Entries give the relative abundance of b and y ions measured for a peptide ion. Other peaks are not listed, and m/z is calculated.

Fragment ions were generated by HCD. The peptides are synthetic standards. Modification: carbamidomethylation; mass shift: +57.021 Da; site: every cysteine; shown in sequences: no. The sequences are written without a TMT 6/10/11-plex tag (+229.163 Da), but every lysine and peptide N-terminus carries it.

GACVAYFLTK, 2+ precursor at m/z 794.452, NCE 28
287.192 22 b(1)
358.229 50 b(2)
376.276 100 y(1)
477.323 95 y(2)
518.259 58 b(3)
590.407 67 y(3)
617.328 83 b(4)
688.365 90 b(5)
737.476 90 y(4)
851.428 86 b(6)
900.539 73 y(5)
971.576 86 y(6)
998.497 59 b(7)
1070.645 19 y(7)
1111.581 55 b(8)
1212.628 37 b(9)
1230.675 34 y(8)

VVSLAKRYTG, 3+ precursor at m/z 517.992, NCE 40
177.087 24 y(2)
329.239 70 b(1)
340.150 3 y(3)
428.307 50 b(2)
462.777 3 y(6)^2+
496.251 9 y(4)
515.339 100 b(3)
519.319 11 y(7)^2+
528.863 63 b(6)^2+
562.835 28 y(8)^2+
612.369 68 y(9)^2+
628.423 43 b(4)
853.509 4 y(5)
924.546 8 y(6)
1037.630 4 y(7)
1124.662 11 y(8)
1223.731 13 y(9)

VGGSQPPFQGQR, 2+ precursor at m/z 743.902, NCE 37
175.119 29 y(1)
303.178 3 y(2)
329.239 40 b(1)
360.199 10 y(3)
386.260 13 b(2)
415.219 2 y(7)^2+
443.282 12 b(3)
488.258 7 y(4)
530.314 31 b(4)
635.326 3 y(5)
658.372 100 b(5)
732.379 12 y(6)
755.425 6 b(6)
829.432 68 y(7)
957.490 7 y(8)
999.546 9 b(8)
1044.522 6 y(9)
1101.544 8 y(10)
1127.605 6 b(9)
1158.565 58 y(11)
1184.626 3 b(10)

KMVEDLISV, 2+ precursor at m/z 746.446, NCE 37
205.118 4 y(2)
473.793 4 b(4)^2+
531.307 100 b(5)^2+
587.849 31 b(6)^2+
644.391 7 b(7)^2+
687.907 2 b(8)^2+
1061.607 6 b(5)
1174.691 3 b(6)

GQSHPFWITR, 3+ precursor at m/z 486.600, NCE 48
175.119 58 y(1)
276.167 17 y(2)
287.192 64 b(1)
320.174 8 b(4)^2+
389.251 19 y(3)
415.250 100 b(2)
502.282 55 b(3)
575.330 26 y(4)
639.341 8 b(4)
722.398 21 y(5)
819.451 8 y(6)

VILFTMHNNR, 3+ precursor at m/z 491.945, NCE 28
175.119 16 y(1)
270.635 61 y(4)^2+
289.162 8 y(2)
329.239 11 b(1)
336.156 21 y(5)^2+
386.680 24 y(6)^2+
403.205 45 y(3)
442.323 47 b(2)
460.214 8 y(7)^2+
536.315 6 b(7)^2+
540.264 100 y(4)
555.407 93 b(3)
593.336 14 b(8)^2+
671.304 48 y(5)
702.475 43 b(4)
772.352 38 y(6)
803.523 44 b(5)
919.420 9 y(7)
934.563 14 b(6)

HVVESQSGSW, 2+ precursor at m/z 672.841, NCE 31
205.097 73 y(1)
292.129 59 y(2)
349.151 5 y(3)
367.229 37 b(1)
391.224 18 b(5)^2+
436.183 9 y(4)
455.253 24 b(6)^2+
466.298 66 b(2)
498.769 21 b(7)^2+
527.280 10 b(8)^2+
565.366 88 b(3)
570.796 12 b(9)^2+
651.273 6 y(6)
694.409 100 b(4)
781.441 56 b(5)
909.499 79 b(6)
996.531 39 b(7)
1053.553 47 b(8)
1140.585 37 b(9)

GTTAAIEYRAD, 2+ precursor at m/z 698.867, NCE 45
134.045 5 y(1)
205.082 5 y(2)
287.192 14 b(1)
361.183 9 y(3)
388.239 11 b(2)
489.287 25 b(3)
524.246 46 y(4)
560.324 71 b(4)
596.830 5 b(9)^2+
631.361 100 b(5)
653.289 3 y(5)
744.445 24 b(6)
766.373 2 y(6)
837.410 5 y(7)
873.488 20 b(7)
908.447 6 y(8)
1009.495 4 y(9)
1036.551 4 b(8)
1110.543 2 y(10)

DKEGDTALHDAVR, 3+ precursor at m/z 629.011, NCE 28
175.119 61 y(1)
274.187 4 y(2)
299.159 8 y(5)^2+
345.224 78 y(3)
351.731 4 b(2)^2+
355.701 3 y(6)^2+
416.252 18 b(3)^2+
441.743 3 y(8)^2+
444.763 5 b(4)^2+
460.251 14 y(4)
502.277 91 b(5)^2+
552.800 19 b(6)^2+
588.319 46 b(7)^2+
597.310 20 y(5)
644.861 48 b(8)^2+
710.394 9 y(6)
713.391 9 b(9)^2+
770.904 100 b(10)^2+
781.432 11 y(7)
806.423 14 b(11)^2+
855.957 28 b(12)^2+
882.479 50 y(8)
997.506 4 y(9)
1003.546 9 b(5)
1054.528 12 y(10)
1104.594 4 b(6)
1175.631 5 b(7)
1183.570 6 y(11)
1288.715 9 b(8)

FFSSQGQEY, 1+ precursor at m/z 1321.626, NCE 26
377.239 15 b(1)
524.307 30 b(2)
611.339 30 b(3)
624.262 2 y(5)
698.371 30 b(4)
711.294 2 y(6)
826.430 58 b(5)
883.451 33 b(6)
945.395 9 y(8)
1011.510 66 b(7)
1140.552 100 b(8)

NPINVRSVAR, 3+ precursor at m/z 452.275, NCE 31
175.119 53 y(1)
246.156 6 y(2)
294.682 1 y(5)^2+
344.213 100 b(1)
345.224 15 y(3)
401.238 3 y(7)^2+
432.257 38 y(4)
441.266 12 b(2)
457.780 1 y(8)^2+
462.285 14 b(6)^2+
505.801 7 b(7)^2+
506.307 77 y(9)^2+
554.350 18 b(3)
555.335 25 b(8)^2+
588.358 1 y(5)
590.854 54 b(9)^2+
668.393 24 b(4)
801.469 1 y(7)
1011.606 1 y(9)

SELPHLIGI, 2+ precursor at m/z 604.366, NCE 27
302.207 2 y(3)
397.224 76 b(5)^2+
415.292 2 y(4)
446.245 2 b(2)
453.766 100 b(6)^2+
510.308 68 b(7)^2+
538.819 29 b(8)^2+
559.329 7 b(3)
649.403 3 y(6)
656.382 3 b(4)
793.441 9 b(5)
906.525 2 b(6)

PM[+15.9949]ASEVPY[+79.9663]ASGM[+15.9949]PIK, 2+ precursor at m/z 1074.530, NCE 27
376.276 86 y(1)
474.258 11 b(2)
545.295 19 b(3)
586.413 76 y(3)
632.328 12 b(4)
733.448 6 y(4)
761.370 45 b(5)
790.469 9 y(5)
860.439 100 b(6)
877.501 7 y(6)
948.539 4 y(7)
1288.621 53 y(9)
1387.689 15 y(10)
1562.647 13 b(12)
1772.784 6 b(14)